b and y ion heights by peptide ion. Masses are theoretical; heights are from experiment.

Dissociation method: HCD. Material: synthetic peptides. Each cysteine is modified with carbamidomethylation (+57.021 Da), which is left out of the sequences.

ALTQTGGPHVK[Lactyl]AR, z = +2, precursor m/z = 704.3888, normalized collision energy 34
175.119 15 y1
185.128 34 b2
246.156 13 y2
286.176 11 b3
390.230 8 y6++
414.235 3 b4
418.741 5 y7++
446.272 38 y3
447.251 11 y8++
497.775 27 y9++
515.282 3 b5
545.341 20 y4
561.804 10 y10++
572.304 1 b6
581.814 4 b11++
612.328 44 y11++
629.325 1 b7
668.870 6 y12++
682.399 7 y5
779.452 35 y6
836.474 29 y7
863.437 9 b9
893.495 100 y8
962.505 6 b10
994.543 95 y9
1122.601 31 y10
1162.621 6 b11
1223.649 29 y11
1233.659 3 b12

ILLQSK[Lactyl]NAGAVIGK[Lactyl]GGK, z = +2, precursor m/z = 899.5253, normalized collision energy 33
147.113 9 y1
227.175 100 b2
261.156 43 y3
340.259 22 b3
461.272 22 y4
468.318 7 b4
518.293 80 y5
631.377 65 y6
730.446 32 y7
801.483 10 y8
858.504 47 y9
929.541 36 y10

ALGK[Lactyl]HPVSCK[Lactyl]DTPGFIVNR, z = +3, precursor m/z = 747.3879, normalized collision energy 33
175.119 14 y1
185.128 8 b2
242.150 2 b3
289.162 7 y2
290.166 1 b5++
388.227 15 b7++
388.230 15 y3
401.732 27 y7++
442.266 3 b4
452.256 2 y8++
501.314 15 y4
509.769 1 y9++
579.325 19 b5
648.383 13 y5
676.378 2 b6
705.404 31 y6
775.446 12 b7
802.457 100 y7
862.478 7 b8
903.505 16 y8
1018.532 16 y9
1218.648 3 y10

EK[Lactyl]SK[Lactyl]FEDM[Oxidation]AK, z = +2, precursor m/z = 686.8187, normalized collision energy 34
147.113 15 y1
218.150 16 y2
330.166 23 b2
365.185 23 y3
417.198 8 b3
478.723 4 y7++
480.212 31 y4
522.239 4 y8++
609.255 44 y5
622.297 4 y9++
756.323 100 y6
956.439 26 y7
1043.471 88 y8

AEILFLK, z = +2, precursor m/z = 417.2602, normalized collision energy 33
147.113 67 y1
201.087 95 b2
260.197 100 y2
314.171 8 b3
407.265 99 y3
520.349 65 y4
633.433 72 y5
762.476 13 y6

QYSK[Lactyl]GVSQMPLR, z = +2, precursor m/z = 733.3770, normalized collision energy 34
175.119 24 y1
288.203 3 y2
292.129 11 b2
379.161 9 b3
385.256 36 y3
444.242 2 y8++
516.296 15 y4
544.300 1 y9++
636.299 1 b5
644.355 11 y5
731.387 67 y6
830.455 21 y7
887.477 100 y8
950.458 2 b8
1087.593 24 y9
1174.625 69 y10
1337.688 6 y11

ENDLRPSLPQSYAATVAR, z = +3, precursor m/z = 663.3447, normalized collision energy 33
175.119 18 y1
244.093 3 b2
246.156 6 y2
345.224 6 y3
359.120 2 b3
446.272 22 y4
463.241 3 b8++
483.754 1 y9++
511.767 6 b9++
517.309 50 y5
532.280 20 y10++
575.796 4 b10++
588.346 73 y6
619.312 3 b11++
628.305 9 b5
725.358 2 b6
751.410 45 y7
758.915 7 y14++
812.390 10 b7
815.457 9 y15++
838.442 100 y8
872.971 13 y16++
907.458 47 b17++
925.474 82 b8
929.992 3 y17++
966.500 23 y9
1022.527 1 b9
1063.553 20 y10
1150.585 7 b10
1237.617 8 b11
1360.722 2 y13

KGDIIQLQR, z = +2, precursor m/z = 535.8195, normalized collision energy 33
175.119 14 y1
186.124 6 b2
301.151 14 b3
303.178 7 y2
414.235 9 b4
416.262 11 y3
544.320 32 y4
655.377 3 b6
657.404 46 y5
768.461 2 b7
770.488 31 y6
885.515 26 y7
896.520 2 b8
942.537 100 y8

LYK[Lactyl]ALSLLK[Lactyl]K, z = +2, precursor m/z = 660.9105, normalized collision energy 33
147.113 14 y1
277.155 14 b2
347.229 58 y2
460.313 26 y3
477.271 41 b3
522.837 11 y8++
548.308 8 b4
573.397 13 y4
604.368 5 y9++
660.429 44 y5
748.424 2 b6
773.513 51 y6
844.550 100 y7
861.508 2 b7
1044.666 59 y8
1207.730 7 y9